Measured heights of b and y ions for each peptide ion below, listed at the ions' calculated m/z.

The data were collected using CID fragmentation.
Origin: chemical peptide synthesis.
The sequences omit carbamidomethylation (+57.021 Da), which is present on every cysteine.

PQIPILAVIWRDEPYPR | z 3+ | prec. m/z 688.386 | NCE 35
218.121		1 <y_3^2>
226.119		9 <b_2>
272.172		1 <y_2>
331.169		1 <y_5^2>
339.203		8 <b_3>
435.235		1 <y_3>
436.255		1 <b_4>
466.733		1 <y_7^2>
532.288		5 <y_4>
549.340		1 <b_5>
559.773		1 <y_8^2>
616.315		1 <y_9^2>
644.400		1 <b_11^2>
661.330		6 <y_5>
662.424		3 <b_6>
665.849		1 <y_10^2>
701.914		2 <b_12^2>
733.461		1 <b_7>
766.435		1 <b_13^2>
776.357		1 <y_6>
814.451		2 <y_13^2>
832.529		1 <b_8>
862.978		100 <y_14^2>
896.493		1 <b_15^2>
919.520		33 <y_15^2>
932.458		1 <y_7>
945.020		1 <b_16^2>
945.613		1 <b_9>
983.549		4 <y_16^2>
1131.693		1 <b_10>
1401.727		1 <y_11>
1402.821		1 <b_12>

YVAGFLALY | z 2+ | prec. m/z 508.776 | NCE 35
182.081		42 <y_1>
263.139		3 <b_2>
295.165		19 <y_2>
334.176		2 <b_3>
366.202		15 <y_3>
391.198		2 <b_4>
479.286		46 <y_4>
538.266		56 <b_5>
626.355		3 <y_5>
651.350		25 <b_6>
683.376		2 <y_6>
722.387		31 <b_7>
754.413		5 <y_7>
835.471		100 <b_8>
853.482		2 <y_8>

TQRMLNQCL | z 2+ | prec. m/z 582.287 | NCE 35
230.114		7 <b_2>
259.131		1 <b_4^2>
292.133		37 <y_2>
372.695		2 <b_6^2>
386.215		24 <b_3>
420.191		17 <y_3>
436.724		9 <b_7^2>
516.739		100 <b_8^2>
517.255		100 <b_4>
531.763		2 <y_8^2>
534.234		44 <y_4>
630.339		70 <b_5>
647.318		8 <y_5>
744.382		35 <b_6>
778.359		18 <y_6>
872.441		53 <b_7>
934.460		21 <y_7>
1032.471		2 <b_8>
1062.518		1 <y_8>

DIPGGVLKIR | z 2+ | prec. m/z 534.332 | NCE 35
175.119		1 <y_1>
229.118		1 <b_2>
288.203		1 <y_2>
326.171		1 <b_3>
343.240		1 <y_6^2>
371.750		2 <y_7^2>
383.193		1 <b_4>
390.734		1 <b_8^2>
416.298		1 <y_3>
420.277		100 <y_8^2>
440.214		1 <b_5>
447.276		1 <b_9^2>
476.819		13 <y_9^2>
529.382		1 <y_4>
539.282		1 <b_6>
628.450		1 <y_5>
652.366		1 <b_7>
685.472		2 <y_6>
742.493		4 <y_7>
780.461		1 <b_8>
839.546		11 <y_8>
893.545		1 <b_9>

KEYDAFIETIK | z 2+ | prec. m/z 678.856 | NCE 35
258.145		6 <b_2>
260.197		4 <y_2>
302.189		1 <y_5^2>
304.140		1 <b_5^2>
361.245		16 <y_3>
375.723		1 <y_6^2>
377.674		1 <b_6^2>
411.242		1 <y_7^2>
421.208		8 <b_3>
434.216		1 <b_7^2>
468.755		1 <y_8^2>
490.287		19 <y_4>
498.737		1 <b_8^2>
536.235		36 <b_4>
603.371		18 <y_5>
605.803		1 <b_10^2>
607.272		9 <b_5>
614.808		1 <y_10^2>
750.440		29 <y_6>
754.341		12 <b_6>
821.477		69 <y_7>
867.425		17 <b_7>
936.504		36 <y_8>
996.467		19 <b_8>
1097.515		15 <b_9>
1099.567		100 <y_9>
1210.599		26 <b_10>
1228.610		96 <y_10>